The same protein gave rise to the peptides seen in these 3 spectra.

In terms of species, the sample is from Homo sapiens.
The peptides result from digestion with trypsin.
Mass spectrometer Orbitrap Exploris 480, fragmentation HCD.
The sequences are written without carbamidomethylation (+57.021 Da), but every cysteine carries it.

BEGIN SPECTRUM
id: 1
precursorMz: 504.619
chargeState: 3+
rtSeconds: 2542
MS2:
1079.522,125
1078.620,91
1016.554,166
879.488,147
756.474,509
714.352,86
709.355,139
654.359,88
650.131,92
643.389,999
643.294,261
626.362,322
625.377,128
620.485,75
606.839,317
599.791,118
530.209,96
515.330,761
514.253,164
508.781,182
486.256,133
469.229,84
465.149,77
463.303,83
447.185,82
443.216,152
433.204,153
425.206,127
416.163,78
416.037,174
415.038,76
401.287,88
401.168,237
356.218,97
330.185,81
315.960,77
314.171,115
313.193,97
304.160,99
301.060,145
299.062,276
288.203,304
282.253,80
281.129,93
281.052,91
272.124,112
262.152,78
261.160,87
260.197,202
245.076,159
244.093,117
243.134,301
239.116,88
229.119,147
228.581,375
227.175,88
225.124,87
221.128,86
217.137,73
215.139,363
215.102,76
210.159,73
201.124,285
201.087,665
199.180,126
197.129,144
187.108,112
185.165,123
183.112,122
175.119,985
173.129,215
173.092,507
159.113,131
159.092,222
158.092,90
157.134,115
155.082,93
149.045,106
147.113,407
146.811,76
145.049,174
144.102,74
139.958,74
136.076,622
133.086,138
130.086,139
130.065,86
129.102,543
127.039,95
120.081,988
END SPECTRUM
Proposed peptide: AEAEIELLQNLLR, probability 99%
Annotation: 158.092 y1-NH3, 173.092 a2, 175.119 y1, 201.087 b2, 272.124 b3, 288.203 y2, 314.171 internal AEI, 356.218 internal IEL, 401.168 b4, 401.287 y3, 443.216 internal EAEI, 486.256 a5, 514.253 b5, 515.330 y4, 626.362 y5-NH3, 643.294 b6, 643.389 y5, 756.474 y6

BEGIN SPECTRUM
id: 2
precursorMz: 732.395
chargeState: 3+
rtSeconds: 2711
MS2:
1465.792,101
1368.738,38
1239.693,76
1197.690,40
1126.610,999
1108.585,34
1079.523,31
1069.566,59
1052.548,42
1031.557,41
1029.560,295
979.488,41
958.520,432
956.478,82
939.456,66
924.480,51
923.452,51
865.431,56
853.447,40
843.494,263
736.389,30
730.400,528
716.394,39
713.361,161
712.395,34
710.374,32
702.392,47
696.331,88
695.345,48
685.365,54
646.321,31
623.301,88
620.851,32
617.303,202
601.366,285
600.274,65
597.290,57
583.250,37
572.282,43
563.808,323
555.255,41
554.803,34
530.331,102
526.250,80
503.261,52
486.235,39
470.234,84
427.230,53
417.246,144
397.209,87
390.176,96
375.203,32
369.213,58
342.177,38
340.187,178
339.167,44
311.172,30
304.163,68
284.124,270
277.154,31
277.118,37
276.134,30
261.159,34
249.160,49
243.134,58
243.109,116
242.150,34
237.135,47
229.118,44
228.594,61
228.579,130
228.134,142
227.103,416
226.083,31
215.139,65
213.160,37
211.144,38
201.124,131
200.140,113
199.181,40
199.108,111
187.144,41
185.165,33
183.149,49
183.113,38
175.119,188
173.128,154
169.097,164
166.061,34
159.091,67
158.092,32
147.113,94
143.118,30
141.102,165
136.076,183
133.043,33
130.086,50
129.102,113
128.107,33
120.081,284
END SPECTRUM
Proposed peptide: NLNQFLPELPADLEAILER, probability 99%
Annotation: 120.081 F immonium, 141.102 internal PA-CO, 158.092 y1-NH3, 169.097 internal PA, 175.119 y1, 183.149 internal LP-CO, 199.108 internal PE-CO, 200.140 a2, 201.124 internal DL-CO, 211.144 internal LP, 215.139 internal EL-CO, 227.103 internal PE, 228.134 b2, 229.118 internal DL, 243.109 internal NQ, 243.134 internal EL, 261.159 internal FL, 276.134 internal QF, 284.124 internal PAD, 304.163 y2, 340.187 internal LPE, 342.177 b3, 390.176 internal NQF, 397.209 internal LPAD, 417.246 y3, 470.234 b4, 503.261 internal LNQF, 526.250 internal PADLE, 530.331 y4, 554.803 y10-H2O++, 563.808 y10++, 597.290 internal PADLEA, 600.274 b5-NH3, 601.366 y5, 617.303 b5, 623.301 internal PELPAD, 712.395 y6-H2O, 713.361 b6-NH3, 843.494 y7, 939.456 b8-NH3, 956.478 b8, 958.520 y8, 1029.560 y9, 1052.548 b9-NH3, 1069.566 b9, 1126.610 y10, 1239.693 y11, 1368.738 y12

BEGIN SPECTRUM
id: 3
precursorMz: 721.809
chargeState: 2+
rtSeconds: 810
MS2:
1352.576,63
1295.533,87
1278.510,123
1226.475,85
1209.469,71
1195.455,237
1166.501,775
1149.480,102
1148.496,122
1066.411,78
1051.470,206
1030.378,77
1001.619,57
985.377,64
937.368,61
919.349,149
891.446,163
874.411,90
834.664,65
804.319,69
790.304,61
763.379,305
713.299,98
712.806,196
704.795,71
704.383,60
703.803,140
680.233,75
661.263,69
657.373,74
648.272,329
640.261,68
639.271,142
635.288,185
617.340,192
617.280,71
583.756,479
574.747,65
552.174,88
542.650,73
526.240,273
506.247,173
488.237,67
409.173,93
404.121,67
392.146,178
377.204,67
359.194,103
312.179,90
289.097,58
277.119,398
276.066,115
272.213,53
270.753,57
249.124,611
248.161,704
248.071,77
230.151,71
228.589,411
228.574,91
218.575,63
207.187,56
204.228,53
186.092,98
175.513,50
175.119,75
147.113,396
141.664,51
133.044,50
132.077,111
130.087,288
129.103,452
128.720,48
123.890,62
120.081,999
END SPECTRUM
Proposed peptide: FEDCQKEEETK, probability 99%
Annotation: 120.081 F immonium, 129.103 y1-H2O, 130.087 y1-NH3, 133.044 C(cam) immonium, 147.113 y1, 230.151 y2-H2O, 248.071 internal DC-CO, 248.161 y2, 249.124 a2, 276.066 internal DC, 277.119 b2, 289.097 internal CQ, 359.194 y3-H2O, 377.204 y3, 392.146 b3, 404.121 internal DCQ, 488.237 y4-H2O, 506.247 y4, 526.240 y8++, 552.174 b4, 574.747 y9-H2O++, 583.756 y9++, 617.280 y5-H2O, 635.288 y5, 639.271 y10-H2O++, 648.272 y10++, 680.233 b5, 712.806 parent-H2O++, 713.299 parent-NH3++, 763.379 y6, 790.304 b6-H2O, 874.411 y7-NH3, 891.446 y7, 919.349 b7-H2O, 937.368 b7, 1051.470 y8, 1066.411 b8, 1148.496 y9-H2O, 1149.480 y9-NH3, 1166.501 y9, 1195.455 b9, 1278.510 b10-H2O, 1295.533 y10

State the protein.
Centriolin (CNTRL, Q7Z7A1).